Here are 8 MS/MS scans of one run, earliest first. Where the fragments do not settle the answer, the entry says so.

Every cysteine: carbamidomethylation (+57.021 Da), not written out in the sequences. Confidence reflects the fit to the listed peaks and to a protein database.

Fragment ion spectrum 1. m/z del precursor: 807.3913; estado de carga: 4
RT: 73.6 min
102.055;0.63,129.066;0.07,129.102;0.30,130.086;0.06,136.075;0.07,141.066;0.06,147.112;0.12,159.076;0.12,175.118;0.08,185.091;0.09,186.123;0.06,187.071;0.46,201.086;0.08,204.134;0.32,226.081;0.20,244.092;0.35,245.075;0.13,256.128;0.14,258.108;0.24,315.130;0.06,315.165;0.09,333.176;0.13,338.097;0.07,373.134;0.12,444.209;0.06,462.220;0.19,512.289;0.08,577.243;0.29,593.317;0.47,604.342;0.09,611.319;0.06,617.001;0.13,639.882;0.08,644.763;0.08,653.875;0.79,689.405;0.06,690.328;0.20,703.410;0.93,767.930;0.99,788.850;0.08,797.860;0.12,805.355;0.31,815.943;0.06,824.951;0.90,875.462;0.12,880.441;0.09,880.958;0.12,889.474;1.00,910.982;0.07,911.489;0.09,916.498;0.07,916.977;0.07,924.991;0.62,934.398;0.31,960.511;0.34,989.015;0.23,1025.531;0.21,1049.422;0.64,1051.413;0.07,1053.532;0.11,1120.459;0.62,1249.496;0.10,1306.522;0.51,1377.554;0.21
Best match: KLAEIQARPEAVVENEAAGEADEDLDEEGK selected as M+1 (confidence 0.99)
Peak annotations: 102.055 -> imm(E); 129.066 -> AG internal; 129.102 -> y1-H2O; 130.086 -> y1-NH3; 147.112 -> y1; 159.076 -> GE-CO internal; 186.123 -> y2-H2O; 187.071 -> GE internal; 201.086 -> AE internal; 204.134 -> y2; 226.081 -> EN-H2O internal; 244.092 -> EN internal; 245.075 -> DE internal; 258.108 -> AGE internal; 315.130 -> NEA internal; 315.165 -> y3-H2O; 333.176 -> y3; 373.134 -> ENE internal; 444.209 -> y4-H2O; 462.220 -> y4; 512.289 -> b14+++; 577.243 -> y5; 593.317 -> b16+++; 604.342 -> b11++; 617.001 -> b17+++; 644.763 -> y12-H2O++; 653.875 -> b12++; 690.328 -> y6; 703.410 -> b13++; 767.930 -> b14++; 805.355 -> y7; 815.943 -> b15-H2O++; 824.951 -> b15++; 880.958 -> b16-NH3++; 889.474 -> b16++; 924.991 -> b17++; 934.398 -> y8; 960.511 -> b18++; 989.015 -> b19++; 1049.422 -> y9; 1053.532 -> b20++; 1120.459 -> y10; 1249.496 -> y11; 1306.522 -> y12; 1377.554 -> y13

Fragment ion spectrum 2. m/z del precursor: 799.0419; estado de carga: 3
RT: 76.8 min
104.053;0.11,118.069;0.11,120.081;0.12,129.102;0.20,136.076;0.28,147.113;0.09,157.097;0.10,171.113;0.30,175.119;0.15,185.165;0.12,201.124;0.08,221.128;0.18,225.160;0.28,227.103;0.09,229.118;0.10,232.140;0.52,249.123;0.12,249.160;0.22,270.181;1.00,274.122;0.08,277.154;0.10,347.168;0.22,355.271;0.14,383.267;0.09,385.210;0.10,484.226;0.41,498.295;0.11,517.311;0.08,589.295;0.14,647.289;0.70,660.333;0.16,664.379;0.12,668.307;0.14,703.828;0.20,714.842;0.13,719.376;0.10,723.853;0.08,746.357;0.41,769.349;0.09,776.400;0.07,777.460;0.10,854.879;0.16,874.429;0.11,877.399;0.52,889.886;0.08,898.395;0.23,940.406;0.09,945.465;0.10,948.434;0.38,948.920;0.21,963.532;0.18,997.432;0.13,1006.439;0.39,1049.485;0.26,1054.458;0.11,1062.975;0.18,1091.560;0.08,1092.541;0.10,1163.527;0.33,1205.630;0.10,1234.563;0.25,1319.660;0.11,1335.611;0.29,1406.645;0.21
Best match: LGVLDTSNGMATANTAMVYHDGR selected as M+1 (confidence 0.99)
Peak annotations: 104.053 -> imm(M); 129.102 -> GV-CO internal; 136.076 -> imm(Y); 157.097 -> GV internal; 171.113 -> b2; 175.119 -> y1; 201.124 -> LD-CO internal; 229.118 -> LD internal; 232.140 -> y2; 270.181 -> b3; 347.168 -> y3; 355.271 -> a4; 383.267 -> b4; 385.210 -> GVLD internal; 484.226 -> y4; 498.295 -> b5; 647.289 -> y5; 668.307 -> y12++; 703.828 -> y13++; 746.357 -> y6; 769.349 -> y14++; 854.879 -> y16++; 877.399 -> y7; 889.886 -> y17-NH3++; 898.395 -> y17++; 940.406 -> y18-NH3++; 948.434 -> y8; 948.920 -> y18++; 997.432 -> y19-H2O++; 1006.439 -> y19++; 1049.485 -> y9; 1054.458 -> y20-NH3++; 1062.975 -> y20++; 1163.527 -> y10; 1234.563 -> y11; 1335.611 -> y12; 1406.645 -> y13

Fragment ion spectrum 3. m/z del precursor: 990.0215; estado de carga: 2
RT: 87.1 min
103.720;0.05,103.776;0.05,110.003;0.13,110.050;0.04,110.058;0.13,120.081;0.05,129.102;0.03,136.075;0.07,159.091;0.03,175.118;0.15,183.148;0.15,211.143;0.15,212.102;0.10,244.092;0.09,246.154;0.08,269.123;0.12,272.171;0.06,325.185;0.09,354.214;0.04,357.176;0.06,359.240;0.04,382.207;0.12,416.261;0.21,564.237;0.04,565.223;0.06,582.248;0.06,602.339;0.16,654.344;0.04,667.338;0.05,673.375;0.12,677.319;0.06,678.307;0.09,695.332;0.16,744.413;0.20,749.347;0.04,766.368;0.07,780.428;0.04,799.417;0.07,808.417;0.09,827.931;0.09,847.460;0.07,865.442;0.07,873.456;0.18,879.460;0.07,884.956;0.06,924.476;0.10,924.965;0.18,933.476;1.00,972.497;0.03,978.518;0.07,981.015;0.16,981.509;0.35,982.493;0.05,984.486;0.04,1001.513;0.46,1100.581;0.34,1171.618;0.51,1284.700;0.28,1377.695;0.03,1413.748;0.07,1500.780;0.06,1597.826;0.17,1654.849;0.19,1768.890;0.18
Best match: IPNGPSELAVQEAAWGLAR (confidence 0.99)
Peak annotations: 159.091 -> imm(W); 175.118 -> y1; 183.148 -> a2; 211.143 -> b2; 212.102 -> PN internal; 246.154 -> y2; 269.123 -> PNG internal; 325.185 -> b3; 354.214 -> a4; 357.176 -> VQE internal; 359.240 -> y3; 382.207 -> b4; 416.261 -> y4; 582.248 -> PNGPSE internal; 602.339 -> y5; 667.338 -> a7; 673.375 -> y6; 677.319 -> b7-H2O; 678.307 -> b7-NH3; 695.332 -> b7; 744.413 -> y7; 780.428 -> a8; 799.417 -> y15++; 808.417 -> b8; 827.931 -> y16++; 873.456 -> y8; 879.460 -> b9; 884.956 -> y17++; 924.476 -> y18-H2O++; 924.965 -> y18-NH3++; 933.476 -> y18++; 978.518 -> b10; 981.015 -> prec-H2O++; 981.509 -> prec-NH3++; 984.486 -> y9-NH3; 1001.513 -> y9; 1100.581 -> y10; 1171.618 -> y11; 1284.700 -> y12; 1377.695 -> b14; 1413.748 -> y13; 1500.780 -> y14; 1597.826 -> y15; 1654.849 -> y16; 1768.890 -> y17

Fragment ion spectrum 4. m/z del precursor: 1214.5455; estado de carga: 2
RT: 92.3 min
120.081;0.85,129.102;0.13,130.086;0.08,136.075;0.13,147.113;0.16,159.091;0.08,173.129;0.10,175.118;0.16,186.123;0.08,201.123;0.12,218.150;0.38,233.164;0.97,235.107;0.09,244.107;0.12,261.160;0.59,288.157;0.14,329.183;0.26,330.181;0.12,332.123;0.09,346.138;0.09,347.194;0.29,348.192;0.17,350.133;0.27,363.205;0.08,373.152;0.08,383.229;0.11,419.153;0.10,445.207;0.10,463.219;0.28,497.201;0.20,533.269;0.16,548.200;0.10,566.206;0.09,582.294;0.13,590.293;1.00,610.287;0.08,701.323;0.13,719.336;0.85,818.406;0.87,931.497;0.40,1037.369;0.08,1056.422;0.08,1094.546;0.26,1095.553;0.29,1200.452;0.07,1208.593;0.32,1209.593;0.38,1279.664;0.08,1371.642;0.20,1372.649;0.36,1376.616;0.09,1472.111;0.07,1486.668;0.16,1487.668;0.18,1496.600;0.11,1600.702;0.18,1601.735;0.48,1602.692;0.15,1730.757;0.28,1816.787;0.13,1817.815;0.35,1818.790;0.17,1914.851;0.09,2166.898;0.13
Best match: FISDFSEN(deam)DYNYIVEGWEAK selected as M+1 (confidence 0.55); FISDFSENDYNYIVEGWEAK selected as M+2 (confidence 0.20); FISDFSENDYN(deam)YIVEGWEAK selected as M+1 (confidence 0.15)
Peak annotations under the best match: 120.081 -> imm(F); 129.102 -> y1-H2O; 130.086 -> y1-NH3; 136.075 -> imm(Y); 147.113 -> y1; 159.091 -> imm(W); 201.123 -> y2-NH3; 218.150 -> y2; 233.164 -> a2; 235.107 -> FS internal; 244.107 -> GW internal; 261.160 -> b2; 329.183 -> y3-H2O; 330.181 -> b3-H2O; 332.123 -> SDF-H2O internal; 347.194 -> y3; 348.192 -> b3; 350.133 -> SDF internal; 373.152 -> EGW internal; 445.207 -> b4-H2O; 463.219 -> b4; 533.269 -> y4; 582.294 -> a5; 590.293 -> y5; 610.287 -> b5; 701.323 -> y6-H2O; 719.336 -> y6; 818.406 -> y7; 931.497 -> y8; 1056.422 -> b9; 1094.546 -> y9; 1095.553 -> y9 isotope; 1208.593 -> y10; 1209.593 -> y10 isotope; 1371.642 -> y11; 1372.649 -> y11 isotope; 1486.668 -> y12; 1487.668 -> y12 isotope; 1496.600 -> b12; 1601.735 -> y13; 1730.757 -> y14; 1817.815 -> y15; 2166.898 -> y18

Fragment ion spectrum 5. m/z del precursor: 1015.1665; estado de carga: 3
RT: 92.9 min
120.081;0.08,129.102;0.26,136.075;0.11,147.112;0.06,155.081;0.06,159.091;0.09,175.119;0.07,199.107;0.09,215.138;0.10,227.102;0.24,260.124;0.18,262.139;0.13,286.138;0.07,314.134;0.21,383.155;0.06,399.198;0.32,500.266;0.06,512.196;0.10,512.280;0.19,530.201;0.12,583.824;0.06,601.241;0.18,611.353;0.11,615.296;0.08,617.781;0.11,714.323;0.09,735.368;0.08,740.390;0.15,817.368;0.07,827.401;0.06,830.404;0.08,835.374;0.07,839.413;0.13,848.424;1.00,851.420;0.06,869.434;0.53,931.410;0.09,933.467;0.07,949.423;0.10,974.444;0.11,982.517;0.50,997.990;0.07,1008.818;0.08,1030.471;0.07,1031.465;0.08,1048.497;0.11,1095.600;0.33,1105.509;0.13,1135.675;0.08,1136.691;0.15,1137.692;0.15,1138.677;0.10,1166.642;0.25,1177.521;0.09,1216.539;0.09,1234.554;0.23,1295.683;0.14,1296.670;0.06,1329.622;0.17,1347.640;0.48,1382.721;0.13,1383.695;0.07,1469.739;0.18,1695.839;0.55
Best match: ELKEDGYNVEGLPESSEALIEEVIHDK selected as M+1 (confidence 0.99)
Peak annotations: 129.102 -> y1-H2O; 136.075 -> imm(Y); 147.112 -> y1; 199.107 -> PE-CO internal; 215.138 -> a2; 227.102 -> PE internal; 262.139 -> y2; 286.138 -> VEG internal; 314.134 -> PES internal; 399.198 -> y3; 500.266 -> b4; 512.280 -> y4; 583.824 -> y10++; 601.241 -> PESSEA internal; 611.353 -> y5; 615.296 -> b5; 617.781 -> b11++; 735.368 -> y13++; 740.390 -> y6; 817.368 -> b7-H2O; 835.374 -> b7; 839.413 -> y15-H2O++; 848.424 -> y15++; 851.420 -> y7-H2O; 869.434 -> y7; 931.410 -> b8-H2O; 933.467 -> y17++; 949.423 -> b8; 974.444 -> b18++; 982.517 -> y8; 997.990 -> y18++; 1008.818 -> prec-H2O+++; 1030.471 -> b9-H2O; 1031.465 -> b9-NH3; 1048.497 -> b9; 1095.600 -> y9; 1166.642 -> y10; 1177.521 -> b10; 1216.539 -> b11-H2O; 1234.554 -> b11; 1295.683 -> y11; 1329.622 -> b12-H2O; 1347.640 -> b12; 1382.721 -> y12; 1469.739 -> y13; 1695.839 -> y15

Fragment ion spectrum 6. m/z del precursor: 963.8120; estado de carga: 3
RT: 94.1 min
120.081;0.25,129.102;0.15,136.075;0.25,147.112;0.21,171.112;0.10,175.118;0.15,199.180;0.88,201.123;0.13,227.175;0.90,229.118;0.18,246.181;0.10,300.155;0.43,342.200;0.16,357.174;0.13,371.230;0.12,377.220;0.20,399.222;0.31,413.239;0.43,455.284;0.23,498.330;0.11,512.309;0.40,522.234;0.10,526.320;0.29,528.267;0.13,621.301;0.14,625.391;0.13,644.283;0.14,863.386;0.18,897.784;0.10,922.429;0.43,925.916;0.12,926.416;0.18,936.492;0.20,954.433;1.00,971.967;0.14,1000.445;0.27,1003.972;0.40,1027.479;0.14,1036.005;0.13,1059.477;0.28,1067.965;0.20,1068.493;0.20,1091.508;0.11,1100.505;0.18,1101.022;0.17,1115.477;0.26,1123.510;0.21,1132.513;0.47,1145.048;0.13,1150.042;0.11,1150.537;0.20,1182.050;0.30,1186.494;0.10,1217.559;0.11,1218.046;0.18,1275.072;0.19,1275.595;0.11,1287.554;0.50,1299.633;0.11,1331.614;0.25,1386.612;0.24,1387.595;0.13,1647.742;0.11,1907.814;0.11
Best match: IILDAVEQVGGM(ox)FLVTADHGNAEDMVK selected as M+1 (confidence 0.99)
Peak annotations: 120.081 -> imm(F); 129.102 -> y1-H2O; 147.112 -> y1; 171.112 -> AV internal; 199.180 -> a2; 201.123 -> VT internal; 227.175 -> b2; 229.118 -> LD internal; 246.181 -> y2; 300.155 -> LDA internal; 342.200 -> ILD internal; 357.174 -> VEQ internal; 377.220 -> y3; 399.222 -> LDAV internal; 413.239 -> ILDA internal; 455.284 -> b4; 498.330 -> a5; 526.320 -> b5; 625.391 -> b6; 644.283 -> y12++; 863.386 -> y8; 922.429 -> y18-CH4SO++; 925.916 -> y17++; 926.416 -> y17++ isotope; 954.433 -> y18++; 971.967 -> y19-CH4SO++; 1000.445 -> y9; 1003.972 -> y19++; 1059.477 -> y20-NH3++; 1115.477 -> y10; 1123.510 -> y21-H2O++; 1132.513 -> y21++; 1150.042 -> y22-CH4SO++; 1150.537 -> y22-CH4SO++ isotope; 1182.050 -> y22++; 1186.494 -> y11; 1217.559 -> y23++; 1275.072 -> y24++; 1287.554 -> y12; 1331.614 -> y25++; 1386.612 -> y13

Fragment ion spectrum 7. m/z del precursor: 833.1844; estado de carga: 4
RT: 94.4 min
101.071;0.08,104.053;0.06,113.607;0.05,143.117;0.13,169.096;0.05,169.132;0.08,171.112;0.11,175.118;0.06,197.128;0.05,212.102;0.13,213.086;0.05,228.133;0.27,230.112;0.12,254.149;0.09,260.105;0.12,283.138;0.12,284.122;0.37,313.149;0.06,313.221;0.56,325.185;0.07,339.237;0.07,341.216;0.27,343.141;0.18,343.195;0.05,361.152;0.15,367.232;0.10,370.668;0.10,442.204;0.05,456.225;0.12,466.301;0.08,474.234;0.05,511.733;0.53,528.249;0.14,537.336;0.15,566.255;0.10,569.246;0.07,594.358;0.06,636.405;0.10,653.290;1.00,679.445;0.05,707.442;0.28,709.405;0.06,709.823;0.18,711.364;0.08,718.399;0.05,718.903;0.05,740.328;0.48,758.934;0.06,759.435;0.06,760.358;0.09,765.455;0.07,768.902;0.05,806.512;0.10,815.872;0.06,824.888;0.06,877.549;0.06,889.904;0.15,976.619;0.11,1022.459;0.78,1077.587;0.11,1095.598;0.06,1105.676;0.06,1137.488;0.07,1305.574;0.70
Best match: LGGIPVGIVAVETQTVM(ox)QTIPADPGQPDSHER selected as M+1 (confidence 0.85)
Peak annotations: 101.071 -> imm(Q); 104.053 -> imm(M); 143.117 -> a2; 169.096 -> PA internal; 169.132 -> PV-CO internal; 171.112 -> b2; 175.118 -> y1; 197.128 -> PV internal; 212.102 -> TQ-H2O internal; 213.086 -> DP internal; 228.133 -> b3; 230.112 -> TQ internal; 254.149 -> PVG internal; 283.138 -> PGQ internal; 284.122 -> PAD internal; 313.221 -> a4; 325.185 -> GGIP internal; 341.216 -> b4; 343.195 -> QTI internal; 367.232 -> GIPV internal; 370.668 -> y6++; 466.301 -> PVGIV internal; 511.733 -> y9++; 528.249 -> y4; 537.336 -> b6; 566.255 -> PADPGQ internal; 569.246 -> y10++; 594.358 -> b7; 653.290 -> y12++; 679.445 -> a8; 707.442 -> b8; 740.328 -> y6; 760.358 -> y14++; 806.512 -> b9; 815.872 -> y15-NH3++; 877.549 -> b10; 976.619 -> b11; 1022.459 -> y9; 1137.488 -> y10; 1305.574 -> y12

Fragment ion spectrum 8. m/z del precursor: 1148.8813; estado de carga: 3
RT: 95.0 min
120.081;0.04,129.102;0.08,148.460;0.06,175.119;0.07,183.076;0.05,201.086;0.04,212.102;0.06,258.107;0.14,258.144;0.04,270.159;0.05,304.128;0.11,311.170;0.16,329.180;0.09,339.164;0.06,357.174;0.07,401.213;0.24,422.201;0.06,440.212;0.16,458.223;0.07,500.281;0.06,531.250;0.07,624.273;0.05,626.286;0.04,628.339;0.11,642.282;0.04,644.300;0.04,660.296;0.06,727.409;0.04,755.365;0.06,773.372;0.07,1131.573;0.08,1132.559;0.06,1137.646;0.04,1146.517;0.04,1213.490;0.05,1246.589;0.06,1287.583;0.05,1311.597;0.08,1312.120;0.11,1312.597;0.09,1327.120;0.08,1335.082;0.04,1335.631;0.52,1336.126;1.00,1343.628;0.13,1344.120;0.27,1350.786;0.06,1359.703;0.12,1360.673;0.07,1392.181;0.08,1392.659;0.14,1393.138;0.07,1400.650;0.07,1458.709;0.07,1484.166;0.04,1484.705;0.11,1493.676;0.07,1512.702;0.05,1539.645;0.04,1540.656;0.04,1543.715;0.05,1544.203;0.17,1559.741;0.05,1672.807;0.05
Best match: EAGVTW(ox)IPSNTFSYYDHVLDTTAMVGAVPER selected as M+2 (confidence 0.90)
Peak annotations: 120.081 -> imm(F); 175.119 -> y1; 183.076 -> b2-H2O; 201.086 -> b2; 258.107 -> b3; 258.144 -> GVT internal; 304.128 -> TW(ox) internal; 329.180 -> a4; 339.164 -> b4-H2O; 357.174 -> b4; 401.213 -> y3; 440.212 -> b5-H2O; 458.223 -> b5; 500.281 -> y4; 628.339 -> y6; 642.282 -> b6-H2O; 660.296 -> b6; 727.409 -> y7; 755.365 -> b7-H2O; 773.372 -> b7; 1131.573 -> y11; 1246.589 -> y12; 1327.120 -> y24-NH3++; 1335.631 -> y24++; 1336.126 -> y24++ isotope; 1359.703 -> y13; 1392.181 -> y25++; 1484.705 -> y26-NH3++; 1512.702 -> b28-H2O++; 1543.715 -> y27++; 1544.203 -> y27++ isotope

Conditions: Sampled organism(s): Marchantia polymorpha. Experimental condition: run type: fraction series; material: thallus with rhizoids; pooled conditions: Tak-1, Tak-2, Mpfer-1, Mpmri-1; extract: strong cation exchange fractionation; fraction: SCX fraction 8. For digestion, trypsin was used. Instrument = Q Exactive Plus; fragmentation = HCD.